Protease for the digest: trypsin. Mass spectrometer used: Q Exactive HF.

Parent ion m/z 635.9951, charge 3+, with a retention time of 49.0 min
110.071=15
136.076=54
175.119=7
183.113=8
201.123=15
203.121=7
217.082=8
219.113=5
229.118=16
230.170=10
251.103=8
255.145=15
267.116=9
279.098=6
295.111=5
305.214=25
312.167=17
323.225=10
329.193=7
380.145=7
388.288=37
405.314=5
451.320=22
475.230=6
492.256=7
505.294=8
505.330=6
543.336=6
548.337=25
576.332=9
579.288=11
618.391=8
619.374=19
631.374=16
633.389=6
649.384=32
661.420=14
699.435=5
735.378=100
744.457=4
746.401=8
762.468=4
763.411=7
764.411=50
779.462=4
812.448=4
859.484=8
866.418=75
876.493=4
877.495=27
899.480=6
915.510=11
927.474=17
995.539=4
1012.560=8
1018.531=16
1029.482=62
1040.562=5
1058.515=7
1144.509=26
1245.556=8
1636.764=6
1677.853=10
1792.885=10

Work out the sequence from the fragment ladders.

The neutral mass is 1904.963 Da for the 3+ precursor at m/z 635.9951.

In the y series, reading runs from the C-terminus and begins at water plus a proton (19.018):
y1 175.119: +156.101 = R
y3 329.193: +154.074 = a gap that may be G + P (this step gives no order)
y4 492.256: +163.063 = Y
y5 579.288: +87.032 = S
y(n) 735.378: +156.090 = a gap that may be R, or G + V (this step gives no order)
y(n) 866.418: +131.040 = M
y(n) 1029.482: +163.064 = Y
y(n) 1144.509: +115.027 = D
y(n) 1245.556: +101.047 = T
y(n) 1677.853: +432.297 = K(+304.21)
y(n) 1792.885: +115.032 = D
Remainder from the last y ion to MH+: 113.09 = L/I

b ions: N-terminus first, starting mass one proton (1.007):
b2 229.118: +228.111 = a gap that may be D + L/I, or E + V, or M + P (this step gives no order)
b3 661.420: +432.302 = K(+304.21)
b4 762.468: +101.048 = T
b5 877.495: +115.027 = D
b6 1040.562: +163.067 = Y

Sequence with mass gaps: LDK(+304.21)TDYM(156.090 Da)SY(154.074 Da)R. L = Leu or Ile.

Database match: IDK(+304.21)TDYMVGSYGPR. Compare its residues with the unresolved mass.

VG weighs 156.090, for the gap of 156.090.
GP weighs 154.074, for the gap of 154.074.
Its calculated mass is 1904.963 Da, and the precursor gives 1904.963.

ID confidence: confident
Annotated peaks: 175.119 y(1), 329.193 y(3), 492.256 y(4), 579.288 y(5), 735.378 y(7), 866.418 y(8), 1029.482 y(9), 1144.509 y(10), 1245.556 y(11), 1677.853 y(12), 1792.885 y(13), 229.118 b(2), 661.420 b(3), 762.468 b(4), 877.495 b(5), 1040.562 b(6), 255.145 y(2)-NH3, 312.167 y(3)-NH3, 475.230 y(4)-NH3, 744.457 b(4)-H2O, 859.484 b(5)-H2O, 201.123 a(2), 1012.560 a(6), 217.082 internal-TD, 251.103 internal-SY, 267.116 internal-YM-CO, 279.098 internal-DY, 295.111 internal-YM, 380.145 internal-TDY, 548.337 internal-DK(+304.21), 631.374 internal-DK(+304.21)T-H2O, 649.384 internal-DK(+304.21)T, 764.411 internal-DK(+304.21)TD, 812.448 internal-K(+304.21)TDY, 136.076 Imm-Y, 305.214 tag ion